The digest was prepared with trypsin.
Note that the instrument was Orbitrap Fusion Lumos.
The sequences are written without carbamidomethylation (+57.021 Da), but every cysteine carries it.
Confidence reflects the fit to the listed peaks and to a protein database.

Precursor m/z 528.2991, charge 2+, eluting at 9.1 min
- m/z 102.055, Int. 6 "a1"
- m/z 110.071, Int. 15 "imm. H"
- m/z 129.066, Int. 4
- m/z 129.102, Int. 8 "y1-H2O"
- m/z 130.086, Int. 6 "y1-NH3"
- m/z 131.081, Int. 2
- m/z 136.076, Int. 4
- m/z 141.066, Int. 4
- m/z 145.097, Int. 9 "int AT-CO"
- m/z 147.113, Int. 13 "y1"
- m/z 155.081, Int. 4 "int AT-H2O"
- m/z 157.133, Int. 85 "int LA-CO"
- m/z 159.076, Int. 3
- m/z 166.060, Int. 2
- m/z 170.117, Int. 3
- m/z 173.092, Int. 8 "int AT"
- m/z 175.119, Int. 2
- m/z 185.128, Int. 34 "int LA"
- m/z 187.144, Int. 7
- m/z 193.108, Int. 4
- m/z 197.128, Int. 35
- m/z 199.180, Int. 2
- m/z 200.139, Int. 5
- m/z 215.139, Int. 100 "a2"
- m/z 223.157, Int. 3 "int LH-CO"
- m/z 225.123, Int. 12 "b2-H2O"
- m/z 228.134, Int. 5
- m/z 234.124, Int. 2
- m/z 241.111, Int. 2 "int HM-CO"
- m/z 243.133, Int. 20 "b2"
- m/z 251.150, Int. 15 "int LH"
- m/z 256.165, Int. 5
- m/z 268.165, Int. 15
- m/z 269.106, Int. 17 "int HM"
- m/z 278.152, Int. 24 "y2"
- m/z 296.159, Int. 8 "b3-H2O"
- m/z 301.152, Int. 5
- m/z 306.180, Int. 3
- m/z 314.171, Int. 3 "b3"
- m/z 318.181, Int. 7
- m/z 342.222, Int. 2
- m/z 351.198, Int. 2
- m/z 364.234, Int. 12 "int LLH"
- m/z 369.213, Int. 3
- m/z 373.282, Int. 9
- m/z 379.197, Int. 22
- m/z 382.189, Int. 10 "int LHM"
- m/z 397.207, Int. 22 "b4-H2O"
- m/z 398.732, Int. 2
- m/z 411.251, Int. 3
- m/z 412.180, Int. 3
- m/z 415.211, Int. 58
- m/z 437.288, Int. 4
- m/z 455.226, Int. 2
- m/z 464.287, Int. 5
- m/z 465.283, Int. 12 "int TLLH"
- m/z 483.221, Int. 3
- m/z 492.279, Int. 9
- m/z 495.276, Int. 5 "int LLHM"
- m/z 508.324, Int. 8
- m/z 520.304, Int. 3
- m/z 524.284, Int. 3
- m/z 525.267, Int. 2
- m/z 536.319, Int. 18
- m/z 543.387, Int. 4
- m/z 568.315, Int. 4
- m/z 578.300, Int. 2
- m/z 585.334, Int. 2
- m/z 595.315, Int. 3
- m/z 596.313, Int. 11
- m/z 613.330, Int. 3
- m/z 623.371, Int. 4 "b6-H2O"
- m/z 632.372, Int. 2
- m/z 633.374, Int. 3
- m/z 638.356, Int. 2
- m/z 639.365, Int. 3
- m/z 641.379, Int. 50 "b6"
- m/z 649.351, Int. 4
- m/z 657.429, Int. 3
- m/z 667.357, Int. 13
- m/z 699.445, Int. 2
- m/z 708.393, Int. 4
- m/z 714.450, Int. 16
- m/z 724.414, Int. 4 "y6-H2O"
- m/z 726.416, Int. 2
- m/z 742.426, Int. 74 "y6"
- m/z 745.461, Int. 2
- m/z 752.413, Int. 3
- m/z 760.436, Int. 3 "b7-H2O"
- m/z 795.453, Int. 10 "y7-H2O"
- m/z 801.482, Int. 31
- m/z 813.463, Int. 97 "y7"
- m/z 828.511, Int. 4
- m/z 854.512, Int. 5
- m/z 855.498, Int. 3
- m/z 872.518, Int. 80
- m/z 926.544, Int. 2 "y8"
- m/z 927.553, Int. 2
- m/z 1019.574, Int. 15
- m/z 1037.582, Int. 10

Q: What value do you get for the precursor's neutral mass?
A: Result 1054.584 Da; calc: (m/z − 1.00728) × 2.

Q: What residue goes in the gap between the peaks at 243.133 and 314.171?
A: Subtraction gives 71.038, which matches the residue mass of alanine (A) (71.037).

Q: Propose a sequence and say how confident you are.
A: ELATLLHMK (0.99)

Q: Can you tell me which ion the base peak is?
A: m/z 215.139, ion a2, the first 2 residues (EL), charge 1+, minus CO.

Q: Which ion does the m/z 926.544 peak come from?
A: It is y8 at m/z 926.544: the last 8 residues (LATLLHMK), charge 1+.